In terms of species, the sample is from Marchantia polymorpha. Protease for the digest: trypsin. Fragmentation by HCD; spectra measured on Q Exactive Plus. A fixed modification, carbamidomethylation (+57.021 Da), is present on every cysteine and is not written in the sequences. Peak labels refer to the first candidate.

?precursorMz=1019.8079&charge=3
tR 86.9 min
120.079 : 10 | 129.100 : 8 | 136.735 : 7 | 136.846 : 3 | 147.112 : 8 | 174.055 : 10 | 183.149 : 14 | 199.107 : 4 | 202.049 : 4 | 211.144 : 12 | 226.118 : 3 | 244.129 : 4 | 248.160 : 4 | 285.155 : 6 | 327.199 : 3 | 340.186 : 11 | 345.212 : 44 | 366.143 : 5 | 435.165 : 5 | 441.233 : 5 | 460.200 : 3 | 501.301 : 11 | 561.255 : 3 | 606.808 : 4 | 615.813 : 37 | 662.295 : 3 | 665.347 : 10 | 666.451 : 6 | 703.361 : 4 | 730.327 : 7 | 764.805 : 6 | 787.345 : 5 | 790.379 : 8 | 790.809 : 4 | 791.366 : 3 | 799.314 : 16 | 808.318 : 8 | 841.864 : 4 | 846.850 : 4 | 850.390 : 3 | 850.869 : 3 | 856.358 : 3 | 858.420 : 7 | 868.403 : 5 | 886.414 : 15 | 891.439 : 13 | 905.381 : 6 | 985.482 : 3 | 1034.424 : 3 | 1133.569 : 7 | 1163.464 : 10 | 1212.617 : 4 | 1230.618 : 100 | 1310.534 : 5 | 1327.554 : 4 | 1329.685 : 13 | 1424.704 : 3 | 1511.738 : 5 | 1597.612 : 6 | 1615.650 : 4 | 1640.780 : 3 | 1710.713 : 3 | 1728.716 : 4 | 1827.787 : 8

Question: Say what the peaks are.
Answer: 120.079 [immonium F], 129.100 [y1-H2O], 147.112 [y1], 183.149 [internal PL-CO], 199.107 [internal PT], 211.144 [internal PL], 226.118 [b2-H2O], 244.129 [b2], 248.160 [y2], 327.199 [y3-H2O], 340.186 [internal PLE], 345.212 [y3], 366.143 [internal FW(+31.99)], 441.233 [internal PLET], 460.200 [b4], 501.301 [y5], 561.255 [b5], 606.808 [y12-H2O++], 615.813 [y12++], 662.295 [b6], 665.347 [y13++], 703.361 [y7], 764.805 [b13++], 799.314 [b14-H2O++], 808.318 [b14++], 891.439 [y9], 905.381 [b9], 1034.424 [b10], 1133.569 [y11], 1163.464 [b11], 1212.617 [y12-H2O], 1230.618 [y12], 1310.534 [b12], 1329.685 [y13], 1597.612 [b14-H2O], 1710.713 [b15-H2O], 1728.716 [b15], 1827.787 [b16]

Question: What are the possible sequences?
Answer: DKSETTGADEEFW(+31.99)SIVPLETSSDGVPTK
Confidence in the match: strong
Close rivals: none found

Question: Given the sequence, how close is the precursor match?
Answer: The m/z should be 1019.8068 in theory, so the error is +1.1 ppm.

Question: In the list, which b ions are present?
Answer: b2, b4, b5, b6, b9, b10, b11, b12, b13, b14, b15 and b16.